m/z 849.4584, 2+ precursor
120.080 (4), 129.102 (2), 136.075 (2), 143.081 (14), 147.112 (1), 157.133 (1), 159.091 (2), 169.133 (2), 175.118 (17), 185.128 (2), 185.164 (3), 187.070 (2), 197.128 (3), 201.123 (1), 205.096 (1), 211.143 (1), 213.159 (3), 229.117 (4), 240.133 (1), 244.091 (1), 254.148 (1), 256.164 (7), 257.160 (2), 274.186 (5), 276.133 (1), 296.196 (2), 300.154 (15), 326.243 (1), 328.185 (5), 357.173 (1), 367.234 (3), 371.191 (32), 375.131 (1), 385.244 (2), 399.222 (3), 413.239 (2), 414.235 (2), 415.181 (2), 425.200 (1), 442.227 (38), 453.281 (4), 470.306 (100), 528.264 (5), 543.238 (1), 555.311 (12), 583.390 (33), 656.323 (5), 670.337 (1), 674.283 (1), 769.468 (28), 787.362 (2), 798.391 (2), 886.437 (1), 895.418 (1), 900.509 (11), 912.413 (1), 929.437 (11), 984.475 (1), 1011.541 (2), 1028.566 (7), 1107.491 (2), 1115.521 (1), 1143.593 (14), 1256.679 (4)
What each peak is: y4 at 470.306; b4 at 442.227; y5 at 583.390; b3 at 371.191; y6 at 769.468; y1 at 175.118; int LDA at 300.154; y9 at 1143.593; b1 at 143.081; b5 at 555.311; b8 at 929.437; y7 at 900.509; b2 at 256.164; y8 at 1028.566; y2 at 274.186; int MWLP at 528.264; y4-NH3 at 453.281; int LD at 229.117; y10 at 1256.679; int PV at 197.128; int DAID at 415.181; int LDAI at 413.239; y8-NH3 at 1011.541; b7 at 798.391; int DA at 187.070; y2-NH3 at 257.160; int PV-CO at 169.133; int PVV at 296.196; int AI at 185.128; a4 at 414.235; imm W at 159.091; int DQM at 375.131; b8-NH3 at 912.413; b6 at 670.337; b9 at 1115.521; int LP at 211.143; int DQ at 244.091; int AI-CO at 157.133; int IDQ at 357.173; int LD-CO at 201.123
Best candidate: (carb)-VLDAIDQMWLPVVR
Confidence: probable, 90%
Modified residues: carbamylation on the N-terminus; Order taken from the database: P11-V12

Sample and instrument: Organism of origin: Homo sapiens. Sample details: material: glioblastoma cell line cells. Fragmentation type: HCD.